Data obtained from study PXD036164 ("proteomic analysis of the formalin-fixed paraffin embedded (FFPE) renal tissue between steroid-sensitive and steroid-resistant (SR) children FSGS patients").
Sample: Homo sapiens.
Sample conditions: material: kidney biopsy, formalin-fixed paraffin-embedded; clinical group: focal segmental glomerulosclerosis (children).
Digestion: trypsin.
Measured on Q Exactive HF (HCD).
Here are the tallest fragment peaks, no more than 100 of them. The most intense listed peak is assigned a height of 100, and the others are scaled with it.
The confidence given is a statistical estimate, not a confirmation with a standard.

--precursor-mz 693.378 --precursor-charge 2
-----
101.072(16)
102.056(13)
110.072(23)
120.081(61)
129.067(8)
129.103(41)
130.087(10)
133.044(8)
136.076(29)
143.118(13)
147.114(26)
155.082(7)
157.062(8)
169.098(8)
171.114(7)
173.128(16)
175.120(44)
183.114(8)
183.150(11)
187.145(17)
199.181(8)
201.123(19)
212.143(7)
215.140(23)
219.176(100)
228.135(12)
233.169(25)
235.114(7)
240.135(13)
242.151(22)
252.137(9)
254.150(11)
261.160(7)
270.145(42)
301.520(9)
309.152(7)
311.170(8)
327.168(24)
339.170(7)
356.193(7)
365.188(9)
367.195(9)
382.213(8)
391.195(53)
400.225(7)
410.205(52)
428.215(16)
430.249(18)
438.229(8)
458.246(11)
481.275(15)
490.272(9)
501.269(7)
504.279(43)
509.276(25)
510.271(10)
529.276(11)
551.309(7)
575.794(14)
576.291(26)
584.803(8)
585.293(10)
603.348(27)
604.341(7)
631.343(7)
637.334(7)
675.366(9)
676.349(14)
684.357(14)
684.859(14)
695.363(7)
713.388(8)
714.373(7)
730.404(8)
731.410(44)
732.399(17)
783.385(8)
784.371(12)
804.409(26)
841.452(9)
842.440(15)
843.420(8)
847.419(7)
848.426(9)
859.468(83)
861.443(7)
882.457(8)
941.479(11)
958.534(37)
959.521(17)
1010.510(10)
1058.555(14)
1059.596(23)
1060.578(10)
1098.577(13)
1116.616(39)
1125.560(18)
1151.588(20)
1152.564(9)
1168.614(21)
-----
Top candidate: [Formyl]-QLGTVQQVISER 0.90
Formula: C58H100N18O21
Monoisotopic mass: 1384.7310 Da
Matched intensity: 47%
Bond coverage: 10 of 11
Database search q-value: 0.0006
Source protein: Collagen alpha-3(VI) chain (COL6A3, P12111)
Protein positions: 1193-1204
Neutral mass: 1384.741 Da
Matched peaks: 859.468 y7, 391.195 y3, 410.205 b4-H2O, 731.410 y6, 175.120 y1, 504.279 y4, 270.145 b2, 1116.616 y10, 958.534 y8, 603.348 y5, 509.276 b5-H2O, 327.168 b3, 1059.596 y9, 242.151 a2, 201.123 int TV, 428.215 b4, 101.072 immonium Q, 173.128 int TV-CO, 842.440 y7-NH3, 684.859 precursor-NH3^2, 684.357 precursor-H2O^2, 102.056 immonium E, 1098.577 y10-H2O, 143.118 int LG-CO, 228.135 int VQ, 252.137 b2-H2O, 841.452 y7-H2O, 157.062 b1, 882.457 b8, 713.388 y6-H2O, 129.067 a1, 183.114 int TV-H2O, 171.114 int LG, 714.373 y6-NH3, 356.193 int VQQ, 637.334 b6-H2O, 309.152 b3-H2O